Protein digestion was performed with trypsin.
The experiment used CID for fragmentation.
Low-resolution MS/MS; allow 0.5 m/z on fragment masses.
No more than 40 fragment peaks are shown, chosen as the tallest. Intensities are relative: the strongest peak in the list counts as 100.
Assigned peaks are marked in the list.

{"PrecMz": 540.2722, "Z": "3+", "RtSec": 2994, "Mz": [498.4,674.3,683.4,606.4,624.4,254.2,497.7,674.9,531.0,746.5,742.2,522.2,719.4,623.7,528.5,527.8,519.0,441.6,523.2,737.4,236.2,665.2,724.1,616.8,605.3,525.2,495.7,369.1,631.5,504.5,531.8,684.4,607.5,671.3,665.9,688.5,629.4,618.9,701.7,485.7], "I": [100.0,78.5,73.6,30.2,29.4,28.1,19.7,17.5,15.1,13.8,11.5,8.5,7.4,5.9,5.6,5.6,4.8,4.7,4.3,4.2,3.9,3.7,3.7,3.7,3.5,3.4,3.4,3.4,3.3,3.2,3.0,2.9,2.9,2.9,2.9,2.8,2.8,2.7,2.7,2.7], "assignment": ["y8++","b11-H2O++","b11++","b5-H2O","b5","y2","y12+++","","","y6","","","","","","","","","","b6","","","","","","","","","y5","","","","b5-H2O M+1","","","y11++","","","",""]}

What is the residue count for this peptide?
Residue count: 13.

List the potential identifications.
ENEK(+8)DIK(+8)DFDDVK(+8)
Assignment confidence: near certain

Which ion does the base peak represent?
m/z 498.4 is due to y8++, that is, the last 8 residues (IKDFDDVK), charge 2+.

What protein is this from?
Amino acid ABC transporter, amino acid-binding protein (NWMN_2313, A0A0H3KAB2), residues 127 to 139.

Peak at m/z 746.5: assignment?
Assignment for m/z 746.5: y6, i.e. the last 6 residues (DFDDVK), charge 1+.